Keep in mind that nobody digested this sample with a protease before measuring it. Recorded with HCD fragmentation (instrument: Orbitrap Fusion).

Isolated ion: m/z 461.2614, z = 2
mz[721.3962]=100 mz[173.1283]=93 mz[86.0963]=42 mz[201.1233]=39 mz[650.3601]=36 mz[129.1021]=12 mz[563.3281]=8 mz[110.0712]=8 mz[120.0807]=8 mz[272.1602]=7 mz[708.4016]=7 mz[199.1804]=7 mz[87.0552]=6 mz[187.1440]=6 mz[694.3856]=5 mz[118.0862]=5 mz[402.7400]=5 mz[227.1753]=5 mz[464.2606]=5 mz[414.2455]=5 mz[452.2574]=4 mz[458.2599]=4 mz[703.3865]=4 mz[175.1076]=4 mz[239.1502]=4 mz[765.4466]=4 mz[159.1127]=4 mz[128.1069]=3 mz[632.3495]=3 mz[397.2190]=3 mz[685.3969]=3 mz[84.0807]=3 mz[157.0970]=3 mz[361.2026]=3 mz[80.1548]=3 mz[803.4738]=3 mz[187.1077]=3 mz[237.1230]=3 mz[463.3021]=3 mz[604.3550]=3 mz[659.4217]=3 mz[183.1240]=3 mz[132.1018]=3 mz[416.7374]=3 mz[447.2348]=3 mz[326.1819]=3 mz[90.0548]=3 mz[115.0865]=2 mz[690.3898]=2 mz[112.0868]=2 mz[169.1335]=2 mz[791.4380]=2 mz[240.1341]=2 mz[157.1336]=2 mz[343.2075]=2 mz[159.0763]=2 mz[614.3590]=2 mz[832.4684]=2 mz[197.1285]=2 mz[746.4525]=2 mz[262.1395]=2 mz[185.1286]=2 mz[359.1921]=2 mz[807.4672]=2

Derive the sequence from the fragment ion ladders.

For the precursor at m/z 461.2614 in charge state 2+, the neutral mass is 920.508 Da.

Stepping through the y ions from the C-terminus, beginning from water plus a proton (19.018):
y1 90.0548: +71.0370 = A
y2 237.1230: +147.0682 = F
y4 464.2606: +227.1376 = a gap that fits A + R, or L/I + N, or Q + V (order open)
y5 563.3281: +99.0675 = V
y6 650.3601: +87.0320 = S
y7 721.3962: +71.0361 = A
The last y ion falls 200.12 short of MH+, which corresponds to a gap that fits L/I + S, or T + V (order open)

Beginning at a proton (1.007), read the b ions from the N-terminus:
b2 201.1233: +200.1160 = a gap that fits L/I + S, or T + V (order open)
b3 272.1602: +71.0369 = A
b4 359.1921: +87.0319 = S
b5 458.2599: +99.0678 = V
b6 614.3590: +156.0991 = R
b7 685.3969: +71.0379 = A
b8 832.4684: +147.0715 = F
From the last b ion to the whole peptide (MH+ - H2O): 71.04 = A

These singly charged ions give only part of the sequence: [gap 200.1160]ASVRAFA.

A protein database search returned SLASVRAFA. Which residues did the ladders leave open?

The gap of 200.1160 is SL, calculated 200.116.
Calculated mass 920.508 Da; observed 920.508 Da.

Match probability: 99%
Peak assignments: y7 721.3962 | a2 173.1283 | imm. L/I 86.0963 | b2 201.1233 | y6 650.3601 | y5 563.3281 | imm. F 120.0807 | b3 272.1602 | y4 464.2606 | int. ASVR 414.2455 | parent-H2O++ 452.2574 | b5 458.2599 | y7-H2O 703.3865 | int. SV-CO 159.1127 | y6-H2O 632.3495 | b7 685.3969 | y7++ 361.2026 | int. SV 187.1077 | y2 237.1230 | b8++ 416.7374 | y4-NH3 447.2348 | y1 90.0548 | imm. R-NH3 112.0868 | int. LA-CO 157.1336 | int. SVR 343.2075 | int. AS 159.0763 | b6 614.3590 | b8 832.4684 | int. LA 185.1286 | b4 359.1921
Further peaks fit a co-eluting peptide: LLVHPVSGV [z=2] - y1 118.0862 | y2 175.1076 | b2 227.1753 | y3 262.1395 | b4 463.3021 | b6 659.4217 | y7 694.3856 | b7 746.4525 | b8 803.4738 | y8 807.4672